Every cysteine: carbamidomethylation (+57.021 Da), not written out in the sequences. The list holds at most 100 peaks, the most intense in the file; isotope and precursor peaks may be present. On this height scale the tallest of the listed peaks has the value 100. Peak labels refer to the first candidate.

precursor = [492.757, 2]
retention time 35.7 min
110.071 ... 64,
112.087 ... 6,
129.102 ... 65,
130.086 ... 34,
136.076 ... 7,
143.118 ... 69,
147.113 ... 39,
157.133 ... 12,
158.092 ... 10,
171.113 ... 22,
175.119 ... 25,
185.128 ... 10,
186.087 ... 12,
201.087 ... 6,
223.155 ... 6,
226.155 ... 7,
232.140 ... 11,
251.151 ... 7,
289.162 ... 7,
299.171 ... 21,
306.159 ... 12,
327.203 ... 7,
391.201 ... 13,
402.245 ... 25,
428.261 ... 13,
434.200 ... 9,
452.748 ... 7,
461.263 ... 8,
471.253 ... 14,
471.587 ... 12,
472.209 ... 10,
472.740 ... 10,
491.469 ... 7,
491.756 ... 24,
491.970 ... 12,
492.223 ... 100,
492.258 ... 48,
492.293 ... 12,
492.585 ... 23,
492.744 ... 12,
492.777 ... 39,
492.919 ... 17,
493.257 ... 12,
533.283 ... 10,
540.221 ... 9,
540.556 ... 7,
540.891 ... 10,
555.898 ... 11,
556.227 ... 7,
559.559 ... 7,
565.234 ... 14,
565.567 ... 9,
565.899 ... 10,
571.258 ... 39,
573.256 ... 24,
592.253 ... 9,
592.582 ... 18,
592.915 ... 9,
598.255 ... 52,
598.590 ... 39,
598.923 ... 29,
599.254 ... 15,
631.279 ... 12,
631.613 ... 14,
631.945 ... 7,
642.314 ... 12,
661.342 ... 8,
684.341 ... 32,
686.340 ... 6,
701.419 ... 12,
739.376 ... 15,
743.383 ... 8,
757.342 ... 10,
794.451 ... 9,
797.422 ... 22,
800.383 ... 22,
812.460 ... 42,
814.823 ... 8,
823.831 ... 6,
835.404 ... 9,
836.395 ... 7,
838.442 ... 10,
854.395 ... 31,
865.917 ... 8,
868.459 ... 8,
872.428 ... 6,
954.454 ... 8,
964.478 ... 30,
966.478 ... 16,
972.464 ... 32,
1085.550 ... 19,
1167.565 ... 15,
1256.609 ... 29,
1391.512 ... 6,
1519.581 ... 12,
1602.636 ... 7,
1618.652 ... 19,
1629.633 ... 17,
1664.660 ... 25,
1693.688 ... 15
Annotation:
175.119  y1 +R
472.209  y3 +HC
573.256  y4 +T
686.340  y5 +L
800.383  y6 +N
185.128  b2 +LA
299.171  b3 +N
158.092  y1-NH3
556.227  y4-NH3
854.395  y7-NH3
157.133  a2
110.071  imm H
112.087  imm R-NH3
Likeliest peptide: LANLTHCR
Chance of being right: 75%
Measured neutral mass: 983.499 Da

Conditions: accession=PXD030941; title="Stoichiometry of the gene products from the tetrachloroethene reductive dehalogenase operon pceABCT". Enzymatic digestion was performed using trypsin. Note that the instrument was Orbitrap Exploris 480.